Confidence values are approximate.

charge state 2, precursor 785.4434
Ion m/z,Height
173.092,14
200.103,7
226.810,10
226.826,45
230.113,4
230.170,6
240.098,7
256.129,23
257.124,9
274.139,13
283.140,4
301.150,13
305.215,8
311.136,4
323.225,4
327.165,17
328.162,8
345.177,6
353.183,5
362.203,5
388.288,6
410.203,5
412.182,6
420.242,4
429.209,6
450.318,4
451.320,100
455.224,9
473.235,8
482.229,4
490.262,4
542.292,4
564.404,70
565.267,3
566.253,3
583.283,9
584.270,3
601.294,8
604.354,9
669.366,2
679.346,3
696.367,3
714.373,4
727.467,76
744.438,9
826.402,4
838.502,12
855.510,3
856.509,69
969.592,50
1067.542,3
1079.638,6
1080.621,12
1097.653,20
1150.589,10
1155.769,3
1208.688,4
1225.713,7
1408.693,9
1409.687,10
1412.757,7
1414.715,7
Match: TATAQQLEYLK[+304.2071]
Confidence: 99%
Not ruled out: n/a
Modified residues: a TMTpro tag on K11; Precursor error: -0.8 ppm; Explained intensity: 75%; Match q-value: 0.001; Residues the ladder does not order: T1-A2
Fragment annotation: 173.092 = b2, 200.103 = int AQ, 256.129 = b3-H2O, 257.124 = int QQ, 274.139 = b3, 283.140 = int TAQ-H2O, 301.150 = int TAQ, 305.215 = intact tag, 327.165 = b4-H2O, 328.162 = int AQQ, 345.177 = b4, 429.209 = int TAQQ, 451.320 = y1, 455.224 = b5-H2O, 473.235 = b5, 564.404 = y2, 583.283 = b6-H2O, 584.270 = b6-NH3, 601.294 = b6, 604.354 = y7-H2O++, 696.367 = b7-H2O, 714.373 = b7, 727.467 = y3, 826.402 = b8-NH3, 838.502 = y4-H2O, 856.509 = y4, 969.592 = y5, 1079.638 = y6-H2O, 1080.621 = y6-NH3, 1097.653 = y6, 1208.688 = y7-NH3, 1225.713 = y7

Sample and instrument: The digestion used trypsin. The mass spectrometer used for acquisition was Orbitrap Fusion Lumos.